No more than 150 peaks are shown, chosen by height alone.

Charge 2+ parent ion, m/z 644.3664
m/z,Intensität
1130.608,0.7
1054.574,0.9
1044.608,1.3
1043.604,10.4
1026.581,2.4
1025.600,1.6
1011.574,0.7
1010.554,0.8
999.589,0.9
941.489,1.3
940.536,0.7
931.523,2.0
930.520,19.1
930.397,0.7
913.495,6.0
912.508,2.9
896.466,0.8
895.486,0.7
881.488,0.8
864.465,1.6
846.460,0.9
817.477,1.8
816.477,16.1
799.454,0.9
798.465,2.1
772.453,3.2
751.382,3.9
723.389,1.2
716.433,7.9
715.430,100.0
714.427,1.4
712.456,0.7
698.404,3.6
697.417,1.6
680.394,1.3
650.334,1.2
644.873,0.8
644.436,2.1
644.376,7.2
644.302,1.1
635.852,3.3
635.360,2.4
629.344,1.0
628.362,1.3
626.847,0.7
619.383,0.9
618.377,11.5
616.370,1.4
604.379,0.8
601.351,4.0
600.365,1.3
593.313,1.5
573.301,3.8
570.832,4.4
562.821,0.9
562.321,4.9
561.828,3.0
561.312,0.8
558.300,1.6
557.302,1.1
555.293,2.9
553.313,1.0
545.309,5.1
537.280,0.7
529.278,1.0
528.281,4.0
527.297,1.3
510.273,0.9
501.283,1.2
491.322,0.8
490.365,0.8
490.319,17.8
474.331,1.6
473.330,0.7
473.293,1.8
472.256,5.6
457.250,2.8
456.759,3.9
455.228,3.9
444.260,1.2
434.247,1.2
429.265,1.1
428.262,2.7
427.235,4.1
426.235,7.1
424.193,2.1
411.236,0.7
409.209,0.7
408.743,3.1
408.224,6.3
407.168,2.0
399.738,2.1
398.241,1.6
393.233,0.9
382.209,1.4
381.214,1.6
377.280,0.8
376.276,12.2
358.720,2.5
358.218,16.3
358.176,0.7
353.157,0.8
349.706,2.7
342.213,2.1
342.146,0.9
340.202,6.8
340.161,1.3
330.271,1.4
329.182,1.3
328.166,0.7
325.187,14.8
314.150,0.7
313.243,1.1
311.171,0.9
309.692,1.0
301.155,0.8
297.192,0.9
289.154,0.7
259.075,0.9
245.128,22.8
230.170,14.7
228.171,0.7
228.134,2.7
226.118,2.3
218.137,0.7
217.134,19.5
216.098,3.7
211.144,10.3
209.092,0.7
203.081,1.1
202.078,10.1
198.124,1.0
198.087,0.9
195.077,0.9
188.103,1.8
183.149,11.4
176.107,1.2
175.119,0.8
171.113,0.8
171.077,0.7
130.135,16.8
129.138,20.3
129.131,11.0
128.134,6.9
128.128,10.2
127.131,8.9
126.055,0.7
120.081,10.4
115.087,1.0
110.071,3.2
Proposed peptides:
1. FPLNTPQNK[+229.1629], 99%
PTMs: a TMT 6/10/11-plex tag on K9 | Chemical formula: C56[13C]4H95N14[15N]O16 | Matched intensity: 79% | Bonds covered: 8 of 8 | Neutral mass: 1286.718 Da | Order not shown by the fragments: none
Fragment annotation:
120.081  imm(F)
127.131  reporter
128.128  reporter
128.134  reporter
129.131  reporter
129.138  reporter
130.135  reporter
183.149  internal PL-CO
188.103  internal NT-CO
198.087  internal NT-H2O
198.124  internal PQ-CO
211.144  internal PL
216.098  internal NT
217.134  a2
218.137  a2 iso1
226.118  internal PQ
228.134  internal LN
230.170  intact tag
245.128  b2
311.171  internal LNT-H2O
325.187  internal PLN
329.182  internal LNT
340.161  internal PQN
340.202  b3-H2O
349.706  y4-NH3(2+)
376.276  y1
377.280  y1 iso1
399.738  y5-H2O(2+)
408.743  y5(2+)
426.235  internal PLNT
427.235  internal PLNT iso1
444.260  a4
455.228  b4-NH3
456.759  y6-H2O(2+)
457.250  y6-NH3(2+)
472.256  b4
473.293  y2-NH3
490.319  y2
491.322  y2 iso1
545.309  a5
555.293  b5-H2O
561.828  y8-H2O(2+)
562.321  y8-NH3(2+)
562.821  y8-NH3(2+) iso1
570.832  y8(2+)
573.301  b5
600.365  y3-H2O
601.351  y3-NH3
618.377  y3
619.383  y3 iso1
635.360  prec-H2O(2+)
635.852  prec-NH3(2+)
697.417  y4-H2O
698.404  y4-NH3
715.430  y4
716.433  y4 iso1
798.465  y5-H2O
799.454  y5-NH3
816.477  y5
817.477  y5 iso1
912.508  y6-H2O
913.495  y6-NH3
930.520  y6
931.523  y6 iso1
1025.600  y7-H2O
1026.581  y7-NH3
1043.604  y7
1044.608  y7 iso1

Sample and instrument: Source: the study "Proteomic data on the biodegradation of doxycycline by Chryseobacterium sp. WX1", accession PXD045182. Organism: Chryseobacterium sp. P567. Recorded for this sample: strain: WX1; material: cells; time: 24 h; medium: doxycycline degradation medium. The protease used was trypsin. Fragment spectra were generated by HCD and measured on Orbitrap Exploris 480.